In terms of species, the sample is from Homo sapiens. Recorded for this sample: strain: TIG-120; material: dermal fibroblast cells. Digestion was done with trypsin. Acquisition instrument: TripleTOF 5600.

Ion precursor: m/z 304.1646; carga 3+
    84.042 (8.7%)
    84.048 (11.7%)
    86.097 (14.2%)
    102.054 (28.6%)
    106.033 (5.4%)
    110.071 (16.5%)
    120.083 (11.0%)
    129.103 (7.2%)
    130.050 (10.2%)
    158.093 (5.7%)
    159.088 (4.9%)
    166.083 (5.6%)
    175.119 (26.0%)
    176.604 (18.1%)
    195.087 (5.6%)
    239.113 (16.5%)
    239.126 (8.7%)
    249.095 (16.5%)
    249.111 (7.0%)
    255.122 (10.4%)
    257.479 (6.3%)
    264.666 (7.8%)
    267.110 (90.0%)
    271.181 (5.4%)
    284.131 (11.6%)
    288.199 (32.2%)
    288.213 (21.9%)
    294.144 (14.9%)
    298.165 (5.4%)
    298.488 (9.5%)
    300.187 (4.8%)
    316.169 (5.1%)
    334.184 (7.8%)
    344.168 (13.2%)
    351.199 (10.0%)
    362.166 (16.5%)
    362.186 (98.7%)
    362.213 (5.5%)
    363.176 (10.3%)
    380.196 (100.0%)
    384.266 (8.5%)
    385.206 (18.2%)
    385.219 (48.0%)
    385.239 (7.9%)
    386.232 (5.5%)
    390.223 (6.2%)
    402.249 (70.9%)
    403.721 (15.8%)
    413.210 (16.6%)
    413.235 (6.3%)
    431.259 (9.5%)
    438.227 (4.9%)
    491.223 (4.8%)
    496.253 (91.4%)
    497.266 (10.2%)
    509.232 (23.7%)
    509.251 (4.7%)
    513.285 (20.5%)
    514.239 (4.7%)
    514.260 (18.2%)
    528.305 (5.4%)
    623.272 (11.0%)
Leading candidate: HEIENLR (0.55); or HELENLR (0.40)
Leucine and isoleucine cannot be told apart here.
Neutral mass: 909.472 Da
Assignments (first sequence):
175.12,y(1)
288.20,y(2)
402.25,y(3)
267.11,b(2)
380.20,b(3)
509.23,b(4)
255.12,b(4)^2
623.27,b(5)
158.09,y(1)-NH3
271.18,y(2)-NH3
385.22,y(3)-NH3
513.29,y(4)-H2O
514.26,y(4)-NH3
249.10,b(2)-H2O
362.19,b(3)-H2O
491.22,b(4)-H2O
239.11,a(2)
298.17,precursor-H2O^3
298.49,precursor-NH3^3
86.10,immonium L/I
102.05,immonium E
110.07,immonium H